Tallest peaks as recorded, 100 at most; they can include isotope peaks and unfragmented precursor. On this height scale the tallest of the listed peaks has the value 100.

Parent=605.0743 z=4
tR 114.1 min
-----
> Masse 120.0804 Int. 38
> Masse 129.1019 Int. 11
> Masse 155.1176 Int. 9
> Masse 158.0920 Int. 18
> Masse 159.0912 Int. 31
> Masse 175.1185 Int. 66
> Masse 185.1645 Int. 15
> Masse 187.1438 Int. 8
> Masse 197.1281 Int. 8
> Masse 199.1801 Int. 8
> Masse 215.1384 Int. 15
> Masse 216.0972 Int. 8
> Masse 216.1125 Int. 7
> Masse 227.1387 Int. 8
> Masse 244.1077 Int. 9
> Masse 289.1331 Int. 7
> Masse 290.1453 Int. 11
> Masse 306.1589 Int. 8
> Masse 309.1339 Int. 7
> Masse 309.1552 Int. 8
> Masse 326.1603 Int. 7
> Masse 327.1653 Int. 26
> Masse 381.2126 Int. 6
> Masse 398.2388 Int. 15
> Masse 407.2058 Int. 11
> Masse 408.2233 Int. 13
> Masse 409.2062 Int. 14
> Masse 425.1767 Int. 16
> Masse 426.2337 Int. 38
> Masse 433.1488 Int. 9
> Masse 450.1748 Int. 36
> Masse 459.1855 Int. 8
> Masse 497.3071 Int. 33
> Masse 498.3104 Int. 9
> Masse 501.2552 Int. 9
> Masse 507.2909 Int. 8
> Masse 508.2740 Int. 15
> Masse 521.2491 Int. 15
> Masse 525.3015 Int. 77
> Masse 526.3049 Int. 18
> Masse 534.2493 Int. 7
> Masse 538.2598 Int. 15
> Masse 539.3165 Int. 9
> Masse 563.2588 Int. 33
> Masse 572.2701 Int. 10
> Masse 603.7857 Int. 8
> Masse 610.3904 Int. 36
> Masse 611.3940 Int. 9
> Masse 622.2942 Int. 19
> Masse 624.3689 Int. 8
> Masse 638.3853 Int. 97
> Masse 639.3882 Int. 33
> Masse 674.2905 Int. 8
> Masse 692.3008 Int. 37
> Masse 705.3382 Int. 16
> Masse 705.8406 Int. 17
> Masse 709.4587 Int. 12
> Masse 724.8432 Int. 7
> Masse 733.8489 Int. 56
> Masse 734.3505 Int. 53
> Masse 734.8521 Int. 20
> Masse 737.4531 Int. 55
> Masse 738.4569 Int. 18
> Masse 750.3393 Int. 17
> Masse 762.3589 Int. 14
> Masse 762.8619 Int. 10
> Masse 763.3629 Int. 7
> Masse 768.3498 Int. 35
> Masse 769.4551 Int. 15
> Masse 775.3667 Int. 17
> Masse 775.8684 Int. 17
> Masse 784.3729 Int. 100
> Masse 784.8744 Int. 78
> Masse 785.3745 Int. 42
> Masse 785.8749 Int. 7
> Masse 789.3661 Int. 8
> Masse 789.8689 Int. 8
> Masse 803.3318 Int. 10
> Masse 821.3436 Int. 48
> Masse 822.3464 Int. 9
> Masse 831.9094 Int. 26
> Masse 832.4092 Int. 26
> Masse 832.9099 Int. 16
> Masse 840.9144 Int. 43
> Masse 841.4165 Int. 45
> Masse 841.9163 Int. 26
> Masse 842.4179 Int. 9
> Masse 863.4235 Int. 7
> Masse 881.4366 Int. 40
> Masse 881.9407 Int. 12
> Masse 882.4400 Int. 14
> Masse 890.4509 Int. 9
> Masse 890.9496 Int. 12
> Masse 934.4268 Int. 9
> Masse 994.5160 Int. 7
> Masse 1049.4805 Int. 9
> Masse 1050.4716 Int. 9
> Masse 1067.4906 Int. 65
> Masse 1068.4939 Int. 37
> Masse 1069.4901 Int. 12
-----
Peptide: [Delta:H(2)C(2)]-KGDVVIVLTGWRPGSGFTNTMR
Certainty: very likely, 90%
Monoisotopic mass: 2416.2685 Da
Precursor error: -0.2 ppm
Matched intensity: 78%
Backbone bonds with an ion: 15 of 21
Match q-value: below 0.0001
Protein: Pyruvate kinase PKM (PKM, P14618)
Order taken from the database: G2-D3, W11-R12, P13-F17
Ions assigned:
immonium F 120.0804
b(1) 155.1176
y(1)-NH3 158.0920
immonium W 159.0912
y(1) 175.1185
LT-CO internal 187.1438
LT-H2O internal 197.1281
LT internal 215.1384
TN internal 216.0972
GW-CO internal 216.1125
GW internal 244.1077
y(2)-NH3 289.1331
y(2) 306.1589
b(3)-H2O 309.1552
b(3) 327.1653
a(4) 398.2388
y(3) 407.2058
b(4)-H2O 408.2233
b(4)-NH3 409.2062
b(4) 426.2337
a(5) 497.3071
a(5) iso1 498.3104
TGWR internal 501.2552
b(5)-H2O 507.2909
b(5)-NH3 508.2740
y(4) 521.2491
b(5) 525.3015
b(5) iso1 526.3049
y(10)^2 534.2493
a(6) 610.3904
a(6) iso1 611.3940
y(5) 622.2942
b(6) 638.3853
b(6) iso1 639.3882
y(12)^2 705.3382
y(12)^2 iso1 705.8406
a(7) 709.4587
y(13)-H2O^2 724.8432
y(13)^2 733.8489
y(13)^2 iso1 734.3505
y(13)^2 iso2 734.8521
b(7) 737.4531
b(7) iso1 738.4569
y(14)-H2O^2 775.3667
y(14)-H2O^2 iso1 775.8684
y(14)^2 784.3729
y(14)^2 iso1 784.8744
y(14)^2 iso2 785.3745
y(14)^2 iso3 785.8749
y(15)-H2O^2 831.9094
y(15)-H2O^2 iso1 832.4092
y(15)-H2O^2 iso2 832.9099
y(15)^2 840.9144
y(15)^2 iso1 841.4165
y(15)^2 iso2 841.9163
y(15)^2 iso3 842.4179
y(16)-H2O^2 881.4366
y(16)-H2O^2 iso1 881.9407
y(16)-H2O^2 iso2 882.4400
y(16)^2 890.4509
y(16)^2 iso1 890.9496
y(10)-H2O 1049.4805
y(10)-NH3 1050.4716
y(10) 1067.4906
y(10) iso1 1068.4939
y(10) iso2 1069.4901

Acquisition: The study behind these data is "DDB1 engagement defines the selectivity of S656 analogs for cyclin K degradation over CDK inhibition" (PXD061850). This sample is of Homo sapiens origin. The study characterises S656, a molecular glue degrader that drives CRL4-dependent degradation of cyclin K, found in a phenotypic screen of primary acute myeloid leukemia specimens. Whole-proteome mass spectrometry compared OCI-AML5 cells treated for 5 hours with 8 µM S656 or DMSO vehicle in biological triplicate. Experimental condition: strain: OCI-AML5; material: cells. Proteolytic enzyme: trypsin. Fragmentation: HCD; instrument: Q Exactive HF.